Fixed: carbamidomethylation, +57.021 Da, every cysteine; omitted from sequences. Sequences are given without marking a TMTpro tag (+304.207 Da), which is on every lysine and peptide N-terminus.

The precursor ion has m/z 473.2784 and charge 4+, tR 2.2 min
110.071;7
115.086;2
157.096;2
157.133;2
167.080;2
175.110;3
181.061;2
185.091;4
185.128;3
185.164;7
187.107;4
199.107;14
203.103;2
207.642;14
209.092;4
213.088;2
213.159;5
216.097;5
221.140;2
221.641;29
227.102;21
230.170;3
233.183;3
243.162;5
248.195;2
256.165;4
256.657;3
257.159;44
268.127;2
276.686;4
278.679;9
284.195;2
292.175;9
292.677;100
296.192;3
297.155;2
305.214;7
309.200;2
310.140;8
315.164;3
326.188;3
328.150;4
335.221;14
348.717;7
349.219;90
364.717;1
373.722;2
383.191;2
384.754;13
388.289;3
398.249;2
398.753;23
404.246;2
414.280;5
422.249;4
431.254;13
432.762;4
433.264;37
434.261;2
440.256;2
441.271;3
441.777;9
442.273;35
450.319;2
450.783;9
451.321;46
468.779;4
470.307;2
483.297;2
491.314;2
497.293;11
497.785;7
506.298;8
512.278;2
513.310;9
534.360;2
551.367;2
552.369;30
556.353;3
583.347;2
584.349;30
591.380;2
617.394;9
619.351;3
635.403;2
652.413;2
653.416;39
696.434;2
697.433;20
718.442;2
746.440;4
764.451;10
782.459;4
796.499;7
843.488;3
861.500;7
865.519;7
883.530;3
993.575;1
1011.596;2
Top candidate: HAALVSQPETTK - 99%
PTMs: only the fixed ones
Formula: C71[13C]14H142N18[15N]4O25
Calculated monoisotopic mass: 1889.0868 Da
Precursor mass error: -1.2 ppm
Share of listed intensity explained: 80%
Protein's organism: Homo sapiens
Neutral mass: 1889.084 Da
Residues whose order the peaks leave open: none
Ions assigned:
110.07 → H immonium
157.13 → AL-CO internal
175.11 → TT-CO internal
185.09 → TT-H2O internal
185.13 → AL internal
185.16 → LV-CO internal
187.11 → VS internal
199.11 → PE-CO internal
203.10 → TT internal
209.09 → PE-H2O internal
213.16 → LV internal
216.10 → SQ internal
221.64 → b1^2+
227.10 → PE internal
256.17 → AAL internal
257.16 → b2^2+
276.69 → y2^2+
284.20 → ALV internal
292.68 → b3^2+
297.16 → VSQ-H2O internal
305.21 → cleaved tag
310.14 → PET-H2O internal
315.16 → VSQ internal
328.15 → PET internal
349.22 → b4^2+
398.75 → b5^2+
414.28 → a1
431.25 → y5-H2O^2+
433.26 → b6-H2O^2+
440.26 → y5^2+
442.27 → b1
451.32 → y1
468.78 → precursor-H2O^4+
497.29 → b7-H2O^2+
497.79 → b7-NH3^2+
506.30 → b7^2+
513.31 → b2
534.36 → y2-H2O
552.37 → y2
556.35 → a3
584.35 → b3
619.35 → b9^2+
635.40 → y3-H2O
653.42 → y3
697.43 → b4
764.45 → y4-H2O
782.46 → y4
796.50 → b5
861.50 → y5-H2O
865.52 → b6-H2O
883.53 → b6
993.58 → b7-H2O
1011.60 → b7

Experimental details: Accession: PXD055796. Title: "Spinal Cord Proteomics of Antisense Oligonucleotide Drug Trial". The analysed material came from Homo sapiens. The sample: run type: fraction series; material: spinal cord tissue; extract: high-pH reversed-phase peptide fraction; fraction: 87. The peptides come from proteins digested with trypsin. Recorded with HCD fragmentation (instrument: Orbitrap Astral).